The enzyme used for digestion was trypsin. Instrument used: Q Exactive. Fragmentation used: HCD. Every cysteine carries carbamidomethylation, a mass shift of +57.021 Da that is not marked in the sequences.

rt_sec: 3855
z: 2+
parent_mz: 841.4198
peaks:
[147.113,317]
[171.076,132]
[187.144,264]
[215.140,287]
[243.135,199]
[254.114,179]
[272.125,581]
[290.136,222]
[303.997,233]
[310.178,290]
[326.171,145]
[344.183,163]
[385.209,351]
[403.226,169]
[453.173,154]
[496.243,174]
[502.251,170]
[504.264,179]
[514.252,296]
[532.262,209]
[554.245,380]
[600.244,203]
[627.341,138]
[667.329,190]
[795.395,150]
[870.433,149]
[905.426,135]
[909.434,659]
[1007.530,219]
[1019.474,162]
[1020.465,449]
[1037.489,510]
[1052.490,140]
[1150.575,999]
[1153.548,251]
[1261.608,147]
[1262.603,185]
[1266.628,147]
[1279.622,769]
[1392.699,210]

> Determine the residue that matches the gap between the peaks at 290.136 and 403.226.
The observed gap, 113.090, agrees with the residue mass of leucine or isoleucine (L/I), 113.084.

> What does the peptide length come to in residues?
14 amino acid residues.

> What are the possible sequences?
1) TSTLELQNQLDEYK (99%)

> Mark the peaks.
1150.58 y9+, 1279.62 y10+, 909.43 y7+, 272.13 b3-H2O+, 1037.49 y8+, 1020.47 y8-NH3+, 554.25 y4+, 385.21 b4-H2O+, 147.11 y1+, 514.25 b5-H2O+, 310.18 y2+, 215.14 int(TL), 187.14 int(TL-CO), 290.14 b3+, 1392.70 y11+, 532.26 b5+, 243.14 int(LE), 667.33 y5+, 1262.60 y10-NH3+, 504.26 a5+, 403.23 b4+, 344.18 int(TLE), 1019.47 y8-H2O+, 795.40 y6+, 870.43 b8-NH3+, 1261.61 y10-H2O+, 326.17 int(TLE-H2O), 627.34 b6-H2O+, 171.08 b2-H2O+

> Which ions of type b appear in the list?
b3, b4 and b5.

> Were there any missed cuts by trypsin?
None were missed.

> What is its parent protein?
Cingulin like 1 (CGNL1, G5E5V6), residues 957 to 970.

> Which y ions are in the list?
y1, y2, y4, y5, y6, y7, y8, y9, y10 and y11.